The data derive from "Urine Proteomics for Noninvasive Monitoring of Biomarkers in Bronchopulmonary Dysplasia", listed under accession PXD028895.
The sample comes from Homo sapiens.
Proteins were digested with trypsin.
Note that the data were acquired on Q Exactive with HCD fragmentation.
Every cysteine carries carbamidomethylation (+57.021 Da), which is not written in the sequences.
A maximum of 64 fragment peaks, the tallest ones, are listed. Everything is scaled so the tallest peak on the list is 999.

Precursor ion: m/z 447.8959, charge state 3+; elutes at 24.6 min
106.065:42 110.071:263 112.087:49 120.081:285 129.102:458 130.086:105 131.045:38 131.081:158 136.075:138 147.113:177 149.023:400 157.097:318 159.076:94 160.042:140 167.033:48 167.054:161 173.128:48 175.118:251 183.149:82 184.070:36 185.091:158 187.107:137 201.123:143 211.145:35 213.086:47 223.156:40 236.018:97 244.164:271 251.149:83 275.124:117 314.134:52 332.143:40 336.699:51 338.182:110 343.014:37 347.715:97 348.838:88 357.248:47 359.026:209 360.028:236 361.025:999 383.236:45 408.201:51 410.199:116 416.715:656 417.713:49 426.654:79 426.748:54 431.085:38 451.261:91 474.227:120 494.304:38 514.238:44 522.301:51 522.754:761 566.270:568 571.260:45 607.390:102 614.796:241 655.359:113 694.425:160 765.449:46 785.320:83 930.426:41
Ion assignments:
m/z 175.118: y1
m/z 336.699: y5++
m/z 416.715: y6++
m/z 474.227: y7++
m/z 522.754: y8++
m/z 348.838: y8+++
m/z 566.270: y9++
m/z 614.796: y10++
m/z 410.199: y10+++
m/z 211.145: b2
m/z 655.359: y5-NH3
m/z 408.201: y6-NH3++
m/z 930.426: y7-NH3
m/z 514.238: y8-NH3++
m/z 183.149: a2
m/z 112.087: immonium R-NH3
m/z 120.081: immonium F
Putative peptide: LPSPDCPFPRR (prob. 0.99)
Mods: only the fixed ones; Cleavages seen: 7 of 10; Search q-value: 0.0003; Neutral mass: 1340.666 Da